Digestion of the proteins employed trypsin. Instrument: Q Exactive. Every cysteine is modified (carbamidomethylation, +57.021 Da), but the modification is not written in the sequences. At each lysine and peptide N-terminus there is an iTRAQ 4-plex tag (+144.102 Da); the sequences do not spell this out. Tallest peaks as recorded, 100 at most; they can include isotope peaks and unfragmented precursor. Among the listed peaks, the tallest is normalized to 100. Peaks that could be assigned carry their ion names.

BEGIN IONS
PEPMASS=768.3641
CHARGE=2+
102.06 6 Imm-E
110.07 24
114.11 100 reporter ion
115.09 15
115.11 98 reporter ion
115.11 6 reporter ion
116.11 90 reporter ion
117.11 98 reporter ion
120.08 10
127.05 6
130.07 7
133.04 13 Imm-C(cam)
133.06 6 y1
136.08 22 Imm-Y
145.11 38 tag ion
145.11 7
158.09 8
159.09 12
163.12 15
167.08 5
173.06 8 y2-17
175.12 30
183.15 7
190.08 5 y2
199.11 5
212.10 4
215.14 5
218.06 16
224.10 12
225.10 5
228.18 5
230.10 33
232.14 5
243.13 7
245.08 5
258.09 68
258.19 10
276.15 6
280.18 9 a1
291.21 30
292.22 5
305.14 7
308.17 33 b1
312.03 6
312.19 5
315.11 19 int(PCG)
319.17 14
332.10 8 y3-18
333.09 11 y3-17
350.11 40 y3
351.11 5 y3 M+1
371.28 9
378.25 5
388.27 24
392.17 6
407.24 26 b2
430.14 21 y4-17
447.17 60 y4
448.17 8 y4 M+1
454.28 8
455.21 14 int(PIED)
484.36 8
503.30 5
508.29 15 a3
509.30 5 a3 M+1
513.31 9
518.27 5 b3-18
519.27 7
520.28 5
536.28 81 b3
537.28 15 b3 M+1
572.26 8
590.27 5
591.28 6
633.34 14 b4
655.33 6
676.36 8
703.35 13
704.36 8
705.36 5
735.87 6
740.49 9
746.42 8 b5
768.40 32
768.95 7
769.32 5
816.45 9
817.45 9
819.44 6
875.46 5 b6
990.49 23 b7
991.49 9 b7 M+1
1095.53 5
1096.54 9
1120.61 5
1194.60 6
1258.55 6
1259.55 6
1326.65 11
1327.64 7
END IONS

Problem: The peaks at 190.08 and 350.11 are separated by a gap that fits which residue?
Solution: The spacing of 160.03 matches cysteine (C) with carbamidomethylation, whose residue mass is 160.03.

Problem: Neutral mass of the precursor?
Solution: It is 1534.714 Da, since (m/z − 1.00728) × 2 gives that value.

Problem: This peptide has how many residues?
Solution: Its length is 12 residues.

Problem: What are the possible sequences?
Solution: YVEPIEDVPCGN [99%]

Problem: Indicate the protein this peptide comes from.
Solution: Elongation factor 2 (Eef2, P58252), residues 457 to 468.

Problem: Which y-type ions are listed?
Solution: y1, y2, y3 and y4.

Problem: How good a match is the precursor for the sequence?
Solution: Against the calculated m/z of 768.3620, the error is +2.7 ppm.